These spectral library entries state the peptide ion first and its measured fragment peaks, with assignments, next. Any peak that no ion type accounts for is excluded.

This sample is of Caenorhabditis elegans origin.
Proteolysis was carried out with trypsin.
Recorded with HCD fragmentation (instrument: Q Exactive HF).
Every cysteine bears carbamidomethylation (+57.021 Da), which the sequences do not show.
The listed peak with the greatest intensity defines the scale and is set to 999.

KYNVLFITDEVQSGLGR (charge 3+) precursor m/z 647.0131
489.278;999 y(5),
617.336;885 y(6),
765.431;444 b(6),
402.246;409 y(4),
716.407;333 y(7),
245.077;260 internal-DE,
600.309;220 y(6)-NH3,
960.479;198 y(9),
878.505;196 b(7),
300.168;187 y(6)-H2O^2,
1061.514;181 y(10),
845.451;120 y(8),
217.081;114 internal-TD,
599.330;96 y(6)-H2O,
261.158;92 internal-LF,
1223.629;91 b(10),
1094.598;88 b(9),
346.125;85 internal-TDE,
233.165;79 internal-LF-CO,
232.140;78 y(2),
505.275;75 b(4),
216.098;73 internal-QS,
175.119;68 y(1)
Conf.: near certain, 99%

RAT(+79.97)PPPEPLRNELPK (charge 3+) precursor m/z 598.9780
311.183;999 b(3)-H3PO4,
244.166;589 y(2),
693.887;363 y(12)^2,
129.103;238 y(1)-H2O,
566.323;227 precursor-H3PO4^3,
670.860;183 b(12)-H3PO4^2,
719.849;180 b(12)^2,
409.159;150 b(3),
226.155;150 y(2)-H2O,
727.903;138 b(13)-H3PO4^2 isotope,
727.400;123 b(13)-H3PO4^2,
147.113;120 y(1),
228.146;70 b(2),
1192.669;60 y(10),
645.364;59 y(11)^2,
483.791;55 y(8)^2,
966.579;54 y(8),
130.086;37 y(1)-NH3,
596.837;36 y(10)^2,
195.113;33 internal-PP
Conf.: near certain, 99%

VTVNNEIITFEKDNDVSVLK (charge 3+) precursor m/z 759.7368
173.128;999 a(2),
201.123;599 b(2),
1394.704;512 y(12),
183.113;495 b(2)-H2O,
260.197;451 y(2),
1507.799;365 y(13),
358.135;321 internal-NNE,
282.181;296 b(3)-H2O,
989.511;204 y(17)^2,
471.219;136 internal-NNEI,
1146.598;129 y(10),
457.203;119 internal-VNNE,
889.457;103 y(8),
1017.556;101 y(9),
446.295;99 y(4),
1293.683;97 y(11),
229.094;96 internal-NN,
545.366;95 y(5),
810.941;89 y(14)^2,
1039.050;89 y(18)^2,
244.092;86 internal-NE,
697.859;83 y(12)^2,
357.176;82 internal-NEI,
214.118;79 internal-VN,
875.462;76 y(15)^2
Conf.: near certain, 99%

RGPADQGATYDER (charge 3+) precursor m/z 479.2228
304.162;999 y(2),
497.248;820 b(5),
683.297;680 y(5),
419.187;488 y(3),
382.219;408 b(4),
175.118;398 y(1),
682.328;341 b(7),
136.076;220 Imm-Y,
582.248;189 y(4),
101.071;175 Imm-Q,
811.353;170 y(7),
173.093;139 internal-AT,
341.667;129 b(7)^2,
354.225;121 a(4),
214.130;107 b(2),
129.066;100 internal-GA
Conf.: near certain, 99%

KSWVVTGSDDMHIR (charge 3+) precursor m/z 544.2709
175.119;999 y(1),
288.204;785 y(2),
1031.468;691 y(9),
930.417;675 y(8),
556.301;532 y(4),
373.188;429 internal-SWV,
671.331;393 y(5),
425.263;388 y(3),
1130.530;380 y(10),
501.285;378 b(4),
159.091;226 Imm-W,
786.357;210 y(6),
213.136;185 y(3)^2,
873.388;174 y(7)
Conf.: near certain, 99%

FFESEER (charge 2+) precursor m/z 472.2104
120.081;999 Imm-F,
649.280;319 y(5),
267.149;314 a(2),
520.236;161 y(4),
796.348;111 y(6),
175.119;93 y(1),
304.162;88 y(2),
102.055;60 Imm-E,
631.270;59 y(5)-H2O,
295.145;46 b(2),
84.045;42 Imm-E-H2O,
158.093;13 y(1)-NH3,
433.203;12 y(3)
Conf.: near certain, 99%